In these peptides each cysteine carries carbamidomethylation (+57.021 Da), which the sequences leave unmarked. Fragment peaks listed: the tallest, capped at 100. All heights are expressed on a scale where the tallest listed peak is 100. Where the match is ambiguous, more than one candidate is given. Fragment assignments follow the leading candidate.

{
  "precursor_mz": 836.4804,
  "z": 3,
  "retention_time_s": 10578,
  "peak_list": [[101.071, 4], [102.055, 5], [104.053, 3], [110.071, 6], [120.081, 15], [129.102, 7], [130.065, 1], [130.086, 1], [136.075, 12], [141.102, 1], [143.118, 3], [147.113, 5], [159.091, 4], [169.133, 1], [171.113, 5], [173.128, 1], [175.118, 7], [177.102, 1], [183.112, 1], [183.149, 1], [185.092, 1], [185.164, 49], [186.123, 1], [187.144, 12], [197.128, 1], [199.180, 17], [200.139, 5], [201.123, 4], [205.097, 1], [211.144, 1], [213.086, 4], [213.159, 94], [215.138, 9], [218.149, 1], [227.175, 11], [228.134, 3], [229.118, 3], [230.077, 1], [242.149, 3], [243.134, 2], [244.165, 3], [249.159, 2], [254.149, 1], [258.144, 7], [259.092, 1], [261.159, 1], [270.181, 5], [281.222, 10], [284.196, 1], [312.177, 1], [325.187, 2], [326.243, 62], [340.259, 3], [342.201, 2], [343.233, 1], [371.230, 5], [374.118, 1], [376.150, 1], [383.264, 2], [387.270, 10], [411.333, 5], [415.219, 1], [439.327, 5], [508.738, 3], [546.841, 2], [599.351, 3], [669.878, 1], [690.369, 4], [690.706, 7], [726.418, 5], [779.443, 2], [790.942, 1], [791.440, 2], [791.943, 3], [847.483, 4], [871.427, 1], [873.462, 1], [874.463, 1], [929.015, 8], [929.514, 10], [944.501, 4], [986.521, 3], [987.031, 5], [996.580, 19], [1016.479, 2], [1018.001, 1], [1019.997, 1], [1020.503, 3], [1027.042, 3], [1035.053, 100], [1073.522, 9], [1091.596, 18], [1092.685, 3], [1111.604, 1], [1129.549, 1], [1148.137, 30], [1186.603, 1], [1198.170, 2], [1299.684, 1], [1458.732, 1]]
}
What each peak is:
175.12,y1+
387.27,y3+
599.35,y5+
996.58,y10+
1111.60,y11+
669.88,y13++
726.42,y14++
790.94,y15++
847.48,y16++
929.02,y17++
986.52,y18++
1035.05,y19++
1091.60,y20++
1148.14,y21++
213.16,b2+
326.24,b3+
439.33,b4+
185.16,a2+
411.33,a4+
143.12,int. GL-CO
171.11,int. GL
183.15,int. LP-CO
185.09,int. PD-CO
199.18,int. IL-CO
201.12,int. DI-CO
211.14,int. LP
213.09,int. PD
215.14,int. LE-CO
227.18,int. IL
228.13,int. GLG
229.12,int. DI
243.13,int. LE
325.19,int. GGLP
376.15,int. PDY
102.06,imm(E)
136.08,imm(Y)
929.51,y17++ 13C
987.03,y18++ 13C
Leading candidate: IVILPDYLEIARDGLGGLPDIVR
Confidence: 99%
Modified residues: none | Chemical formula: C115H191N29O33 | Monoisotopic mass: 2506.4159 Da | Mass error: +1.4 ppm | Explained intensity: 74% | Source protein: Ubiquitin carboxyl-terminal hydrolase 5 (USP5, P45974) | Precursor neutral mass: 2506.419 Da | Order taken from the database: I1-V2, A11-R12, G14-L18, P19-D20, I21-V22

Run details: The sample material stems from Homo sapiens. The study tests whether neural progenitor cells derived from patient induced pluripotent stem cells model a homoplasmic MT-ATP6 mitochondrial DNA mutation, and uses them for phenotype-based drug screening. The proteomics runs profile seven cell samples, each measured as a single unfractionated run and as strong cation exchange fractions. Conditions of this sample: method: strong cation exchange fractionation; extract: strong cation exchange peptide fraction; fraction: SCX fraction X. Protein digestion was performed with trypsin. The technique used to fragment the peptides was HCD.